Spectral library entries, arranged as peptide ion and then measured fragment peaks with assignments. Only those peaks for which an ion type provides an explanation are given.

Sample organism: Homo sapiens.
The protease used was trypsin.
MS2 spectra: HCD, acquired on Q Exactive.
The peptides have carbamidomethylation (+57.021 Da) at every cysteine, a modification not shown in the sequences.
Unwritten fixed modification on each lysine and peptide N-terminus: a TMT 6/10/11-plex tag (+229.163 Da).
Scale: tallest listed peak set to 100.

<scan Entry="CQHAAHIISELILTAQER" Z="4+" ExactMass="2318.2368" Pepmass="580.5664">
<MZ>145.097 158.092 173.092 175.119 230.170 287.135 304.162 328.164 330.166 363.681 399.199 415.194 432.220 467.729 503.257 518.259 524.271 586.294 604.305 615.325 624.327 655.318 679.847 680.345 688.850 699.379 717.389 726.355 745.392 797.392 830.473 934.460</MZ>
<I>2.7 3.0 2.1 17.2 7.9 3.2 2.3 2.9 1.9 6.6 13.6 5.5 9.6 100.0 22.6 3.2 52.3 2.0 55.3 20.7 12.2 9.6 15.9 17.1 19.3 7.2 34.1 15.4 7.3 35.1 3.5 2.5</I>
<ann>"int(TA-28)" "y1-17" "int(TA)" "y1" "whole tag" "y2-17" "y2" "b3^2" "int(ISE)" "b4^2" "b5^2" "y3-17" "y3" "b6^2" "y4" "b2" "b7^2" "y5-18" "y5" "b9-18^2" "b9^2" "b3" "b10-18^2" "b10-18^2 13C" "b10^2" "y6-18" "y6" "b4" "b11^2" "b5" "y7" "b6"</ann>
</scan>
Assignment confidence: near certain, 99%

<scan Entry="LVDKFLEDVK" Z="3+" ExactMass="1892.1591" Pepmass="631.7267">
<MZ>120.081 230.170 315.259 343.254 376.276 414.328 442.322 457.807 475.344 531.342 557.350 587.884 590.371 625.723 652.406 668.916 701.403 709.918 719.414 726.429 775.964 832.503 961.556 979.566 1418.834</MZ>
<I>2.6 100.0 16.8 28.7 31.4 3.0 13.5 11.7 53.4 14.0 46.3 6.1 18.7 3.6 6.4 24.8 2.8 43.2 14.9 5.1 12.8 21.9 2.7 10.4 4.1</I>
<ann>"imm. F" "whole tag" "a1" "b1" "y1" "a2" "b2" "b4^2" "y2" "b5^2" "b3" "b6^2" "y3" "precursor-18^3" "b7^2" "y7^2" "y4-18" "b8^2" "y4" "y8^2" "y9^2" "y5" "y6-18" "y6" "b8"</ann>
</scan>
Assignment confidence: near certain, 99%

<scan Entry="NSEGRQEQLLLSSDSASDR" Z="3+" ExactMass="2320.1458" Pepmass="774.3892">
<MZ>158.092 175.119 230.170 273.118 344.212 360.150 387.208 448.216 515.758 517.235 535.247 560.288 571.275 579.788 636.331 650.274 692.874 737.307 749.413 756.383 768.380 768.717 824.336 881.439 884.441 893.962 937.414 1050.509 1163.585 1291.640</MZ>
<I>9.7 95.1 59.4 6.2 7.1 8.7 10.4 5.7 26.5 7.6 100.0 34.0 18.4 43.3 37.6 7.0 53.8 9.2 25.0 24.5 6.7 36.7 40.3 9.3 10.1 48.8 32.2 23.9 9.6 8.6</I>
<ann>"y1-17" "y1" "whole tag" "y2-17" "b1" "y3-17" "b5^2" "y4" "b7^2" "y5-18" "y5" "b3" "b8-17^2" "b8^2" "b9^2" "y6" "b10^2" "y7" "b11^2" "b5-17" "precursor-18^3" "precursor-17^3" "y8" "y16^2" "b6-17" "b14^2" "y9" "y10" "y11" "y12"</ann>
</scan>
Assignment confidence: near certain, 99%

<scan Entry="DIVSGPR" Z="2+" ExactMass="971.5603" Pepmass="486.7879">
<MZ>155.081 158.092 175.119 230.170 255.145 272.172 312.166 329.193 345.197 399.199 416.226 430.286 458.281 477.781 515.296 529.353 557.349 626.370 628.378 644.380 673.403 683.394 701.404</MZ>
<I>4.3 14.8 38.8 100.0 60.3 9.5 34.5 5.7 74.1 17.8 16.1 32.6 72.5 9.3 18.8 13.8 59.2 10.7 75.5 28.8 4.3 18.7 43.7</I>
<ann>"int(GP)" "y1-17" "y1" "whole tag" "y2-17" "y2" "y3-17" "y3" "b1" "y4-17" "y4" "a2" "b2" "precursor-18^2" "y5" "a3" "b3" "b4-18" "y6" "b4" "a5" "b5-18" "b5"</ann>
</scan>
Assignment confidence: near certain, 99%

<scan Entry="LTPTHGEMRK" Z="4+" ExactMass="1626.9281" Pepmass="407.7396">
<MZ>195.088 230.170 315.259 324.130 329.518 332.212 343.254 376.276 396.733 416.307 425.244 426.292 444.302 485.262 493.773 515.346 544.295 592.823 614.407 624.390 642.404 646.391 832.451</MZ>
<I>6.6 100.0 18.8 5.8 20.7 36.2 52.7 26.1 3.2 9.3 49.4 13.1 93.0 6.9 49.2 5.9 13.5 9.1 6.4 7.6 18.8 5.8 7.4</I>
<ann>"int(HG)" "whole tag" "a1" "int(HGE)" "y6^3" "y3^2" "b1" "y1" "y4^2" "a2" "y5^2" "b2-18" "b2" "y6-17^2" "y6^2" "y2-17" "y7^2" "y8^2" "a4" "b4-18" "b4" "y3-17" "y5-17"</ann>
</scan>
Assignment confidence: near certain, 99%